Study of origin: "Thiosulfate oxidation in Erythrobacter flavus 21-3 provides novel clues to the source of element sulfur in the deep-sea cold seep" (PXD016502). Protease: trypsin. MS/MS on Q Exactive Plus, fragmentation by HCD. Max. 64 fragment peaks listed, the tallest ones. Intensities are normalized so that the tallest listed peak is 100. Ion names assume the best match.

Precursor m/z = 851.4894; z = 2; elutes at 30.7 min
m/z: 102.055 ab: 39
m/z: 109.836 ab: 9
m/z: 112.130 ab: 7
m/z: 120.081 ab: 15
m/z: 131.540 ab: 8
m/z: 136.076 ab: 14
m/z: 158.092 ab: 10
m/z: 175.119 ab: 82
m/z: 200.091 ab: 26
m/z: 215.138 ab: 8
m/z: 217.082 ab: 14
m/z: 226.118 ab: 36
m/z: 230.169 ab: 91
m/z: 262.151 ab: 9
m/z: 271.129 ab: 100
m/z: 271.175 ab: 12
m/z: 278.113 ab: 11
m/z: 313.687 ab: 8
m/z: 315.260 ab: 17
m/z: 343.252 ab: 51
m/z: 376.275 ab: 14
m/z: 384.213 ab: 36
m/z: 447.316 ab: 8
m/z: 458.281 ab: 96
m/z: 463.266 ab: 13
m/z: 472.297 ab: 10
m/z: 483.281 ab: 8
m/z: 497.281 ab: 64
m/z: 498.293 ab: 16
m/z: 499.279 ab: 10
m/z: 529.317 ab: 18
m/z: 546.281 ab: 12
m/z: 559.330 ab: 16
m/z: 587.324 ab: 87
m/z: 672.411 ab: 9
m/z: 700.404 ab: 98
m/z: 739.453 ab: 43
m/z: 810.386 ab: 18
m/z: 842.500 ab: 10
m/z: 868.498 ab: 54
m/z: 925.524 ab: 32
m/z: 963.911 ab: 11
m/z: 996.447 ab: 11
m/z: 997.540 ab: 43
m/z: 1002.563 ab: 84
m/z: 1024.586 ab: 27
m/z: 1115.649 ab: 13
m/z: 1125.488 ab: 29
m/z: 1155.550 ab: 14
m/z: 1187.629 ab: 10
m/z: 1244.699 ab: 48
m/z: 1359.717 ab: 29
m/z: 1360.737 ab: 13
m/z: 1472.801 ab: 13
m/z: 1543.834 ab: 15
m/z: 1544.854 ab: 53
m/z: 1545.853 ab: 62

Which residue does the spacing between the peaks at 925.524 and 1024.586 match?
They sit 99.062 apart, and that matches valine (V) (residue mass 99.068).

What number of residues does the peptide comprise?
12 amino acid residues.

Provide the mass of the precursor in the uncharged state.
1700.964 Da, obtained as 2 × (m/z − 1.00728).

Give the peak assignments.
m/z 175.119: y1 +R
m/z 1002.563: y8
m/z 1115.649: y9 +L
m/z 1244.699: y10 +E
m/z 1359.717: y11 +D
m/z 343.252: b1 +[TMT6plex]-L
m/z 458.281: b2 +D
m/z 587.324: b3 +E
m/z 700.404: b4 +L
m/z 925.524: b6 +PQ
m/z 1024.586: b7 +V
m/z 1187.629: b8 +Y
m/z 158.092: y1-NH3
m/z 271.175: y2-NH3
m/z 315.260: a1
m/z 559.330: a3
m/z 672.411: a4
m/z 842.500: parent-H2O++
m/z 226.118: int PQ
m/z 278.113: int YN
m/z 102.055: immonium E
m/z 136.076: immonium Y
m/z 230.169: tag ion

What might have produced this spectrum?
[TMT6plex]-LDELPQVYNILR
Reliability: 99%

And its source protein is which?
Sugar transferase (D0Y83_12500, A0A5P6NDG0), residues 297 to 308.

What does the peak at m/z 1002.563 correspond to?
Ion y8 is the peak at m/z 1002.563: the last 8 residues (PQVYNILR), charge 1+.